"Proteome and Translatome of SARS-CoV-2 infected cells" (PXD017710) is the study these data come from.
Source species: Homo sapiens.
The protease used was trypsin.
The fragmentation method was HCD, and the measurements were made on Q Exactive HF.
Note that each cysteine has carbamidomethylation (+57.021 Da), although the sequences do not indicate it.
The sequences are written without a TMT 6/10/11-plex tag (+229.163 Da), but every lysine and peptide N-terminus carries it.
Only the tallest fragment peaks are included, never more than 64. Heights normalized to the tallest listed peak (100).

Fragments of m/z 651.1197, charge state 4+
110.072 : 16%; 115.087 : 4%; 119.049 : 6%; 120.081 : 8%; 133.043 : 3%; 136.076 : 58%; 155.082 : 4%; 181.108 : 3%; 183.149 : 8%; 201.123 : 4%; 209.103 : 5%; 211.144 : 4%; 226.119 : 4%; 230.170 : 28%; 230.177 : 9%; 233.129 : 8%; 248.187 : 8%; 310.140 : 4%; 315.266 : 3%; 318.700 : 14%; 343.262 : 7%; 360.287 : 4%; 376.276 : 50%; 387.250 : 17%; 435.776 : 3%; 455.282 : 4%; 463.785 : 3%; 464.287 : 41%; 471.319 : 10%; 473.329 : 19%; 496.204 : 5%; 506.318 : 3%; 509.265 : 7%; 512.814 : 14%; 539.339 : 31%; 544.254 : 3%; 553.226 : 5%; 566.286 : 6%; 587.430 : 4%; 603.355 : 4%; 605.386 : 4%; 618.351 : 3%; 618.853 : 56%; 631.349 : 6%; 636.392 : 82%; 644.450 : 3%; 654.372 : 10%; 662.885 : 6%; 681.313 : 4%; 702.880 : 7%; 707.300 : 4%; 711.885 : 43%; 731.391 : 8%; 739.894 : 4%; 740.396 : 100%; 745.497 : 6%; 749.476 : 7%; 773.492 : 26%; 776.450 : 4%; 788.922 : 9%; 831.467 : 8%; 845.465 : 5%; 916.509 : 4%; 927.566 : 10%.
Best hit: KGEPGPPDADGPLYLPYK (0.99)
Calculated monoisotopic mass: 2600.4459 Da | Error: +1.5 ppm | Explained intensity: 78% | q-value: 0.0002 | From protein: Ribosome-binding protein 1 (RRBP1, Q9P2E9) | Taxon: Homo sapiens | Precursor neutral mass: 2600.450 Da | Order taken from the database: P7-D8
Interpreted peaks:
imm Y: 136.08
internal-PG: 155.08
internal-PL-CO: 183.15
internal-PL: 211.14
whole tag: 230.17
internal-PPD: 310.14
y3++: 318.70
y1+: 376.28
b3++: 387.25
b4++: 435.78
b5-H2O++: 455.28
b5++: 464.29
internal-PPDAD: 496.20
b6++: 512.81
y2+: 539.34
internal-PPDADG: 553.23
b1+: 587.43
b8++: 618.85
y3+: 636.39
b2+: 644.45
b9++: 654.37
b10-H2O++: 702.88
b10++: 711.89
b11-H2O++: 731.39
b11++: 740.40
a3+: 745.50
y4+: 749.48
b3+: 773.49
b12++: 788.92
b13++: 845.47
b5+: 927.57